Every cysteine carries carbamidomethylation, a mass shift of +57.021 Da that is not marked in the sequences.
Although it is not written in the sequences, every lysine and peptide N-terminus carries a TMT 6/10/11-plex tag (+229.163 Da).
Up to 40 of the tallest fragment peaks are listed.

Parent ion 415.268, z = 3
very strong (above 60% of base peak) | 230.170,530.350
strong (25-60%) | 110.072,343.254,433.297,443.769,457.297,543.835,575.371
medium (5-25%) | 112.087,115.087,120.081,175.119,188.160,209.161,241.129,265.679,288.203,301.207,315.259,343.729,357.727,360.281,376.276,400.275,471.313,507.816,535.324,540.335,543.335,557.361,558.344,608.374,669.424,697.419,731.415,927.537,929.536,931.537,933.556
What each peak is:
y(1)+ 376.28
y(2)+ 433.30
y(3)+ 530.35
y(3)++ 265.68
y(4)++ 343.73
b(1)+ 343.25
b(2)+ 457.30
b(3)+ 558.34
b(4)++ 357.73
y(4)-NH3+ 669.42
b(3)-H2O+ 540.34
b(4)-NH3+ 697.42
a(1)+ 315.26
imm R-NH3 112.09
intact tag 230.17
What it could be:
* LNTRPGK: 99%
Molecular formula: C49[13C]8H100N14[15N]2O14
Matched intensity: 54%
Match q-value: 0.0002
Protein: Beta/gamma crystallin domain-containing protein 2 (CRYBG2, Q8N1P7)
Location: 981-987
Species: Homo sapiens

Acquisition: Species sampled: Homo sapiens. Sample conditions: run type: fraction series; material: cells; fraction: 7. The sample was digested using trypsin. Recorded with HCD fragmentation (instrument: Q Exactive HF).